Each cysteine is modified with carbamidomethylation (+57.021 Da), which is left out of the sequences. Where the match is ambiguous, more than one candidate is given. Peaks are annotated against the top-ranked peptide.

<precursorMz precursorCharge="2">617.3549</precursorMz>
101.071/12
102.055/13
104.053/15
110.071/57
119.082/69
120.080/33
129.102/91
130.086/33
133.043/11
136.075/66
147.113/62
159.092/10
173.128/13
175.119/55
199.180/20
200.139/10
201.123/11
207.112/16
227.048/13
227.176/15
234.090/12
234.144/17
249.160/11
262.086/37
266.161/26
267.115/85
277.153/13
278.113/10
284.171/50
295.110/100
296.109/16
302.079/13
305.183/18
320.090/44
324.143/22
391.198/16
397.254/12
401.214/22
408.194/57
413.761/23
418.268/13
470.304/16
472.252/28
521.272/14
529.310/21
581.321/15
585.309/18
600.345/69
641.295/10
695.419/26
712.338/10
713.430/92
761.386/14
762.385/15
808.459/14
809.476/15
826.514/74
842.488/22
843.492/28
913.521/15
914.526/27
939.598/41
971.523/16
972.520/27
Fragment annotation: [(295.11, "b2"), (713.43, "y6"), (267.12, "a2"), (826.51, "y7"), (600.35, "y5"), (136.08, "imm. Y"), (408.19, "b3"), (175.12, "y1"), (939.60, "y8"), (695.42, "y6-H2O"), (413.76, "y7 2+"), (401.21, "y3"), (529.31, "y4"), (199.18, "internal II-CO"), (470.30, "y8 2+"), (296.11, "b2 M+1"), (913.52, "b8-NH3"), (227.18, "internal II"), (104.05, "imm. M"), (277.15, "internal YI"), (102.06, "imm. E"), (249.16, "internal YI-CO"), (200.14, "internal AK")]
Sequence: MYIIIAKPER
Confidence: 0.99
Lower-ranked matches: -
PTMs: none
Elemental formula: C57H96N14O14S
Intensity explained: 47%
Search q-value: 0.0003
Residues whose order the peaks leave open: M1-Y2, P8-E9

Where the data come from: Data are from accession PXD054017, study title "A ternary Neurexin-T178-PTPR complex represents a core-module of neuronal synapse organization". Organisms in this study: Mus musculus and Rattus norvegicus. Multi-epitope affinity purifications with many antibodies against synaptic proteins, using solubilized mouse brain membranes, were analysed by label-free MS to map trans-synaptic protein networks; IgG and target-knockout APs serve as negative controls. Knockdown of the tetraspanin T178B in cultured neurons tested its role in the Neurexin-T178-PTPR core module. Sample details: material: brain membrane fraction; treatment: none (input membranes); method: Q Exactive HF-X, HCD top25. The protease here was trypsin. Fragmented using HCD.